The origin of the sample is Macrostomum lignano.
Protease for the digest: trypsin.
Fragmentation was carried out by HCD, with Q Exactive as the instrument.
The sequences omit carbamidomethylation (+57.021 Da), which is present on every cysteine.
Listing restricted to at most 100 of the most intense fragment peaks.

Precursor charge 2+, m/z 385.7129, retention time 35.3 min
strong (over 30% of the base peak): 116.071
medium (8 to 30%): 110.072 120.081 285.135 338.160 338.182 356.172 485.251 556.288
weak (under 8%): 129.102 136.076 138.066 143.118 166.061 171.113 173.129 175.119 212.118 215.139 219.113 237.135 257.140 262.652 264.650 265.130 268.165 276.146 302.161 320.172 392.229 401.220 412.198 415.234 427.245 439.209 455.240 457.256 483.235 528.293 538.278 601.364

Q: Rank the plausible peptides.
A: TVHFAVP (0.90)

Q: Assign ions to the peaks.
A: y1 +P 116.071, y2 +V 215.139, b3 +TVH 338.182, b4 +F 485.251, b5 +A 556.288, y3-H2O 268.165, y4-H2O 415.234, b3-H2O 320.172, b5-H2O 538.278, a2 173.129, a4 457.256, a5 528.293, internal-AV-CO 143.118, internal-AV 171.113, internal-FA 219.113, internal-VH 237.135, internal-HF-CO 257.140, internal-HF 285.135, internal-HFA 356.172, internal-VHFA 455.240, immonium H 110.072, immonium F 120.081

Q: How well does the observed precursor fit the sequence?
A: Error -1.3 ppm vs. calculated m/z 385.7134.

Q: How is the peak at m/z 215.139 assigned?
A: The peak at m/z 215.139 is y2: the last 2 residues (VP), charge 1+.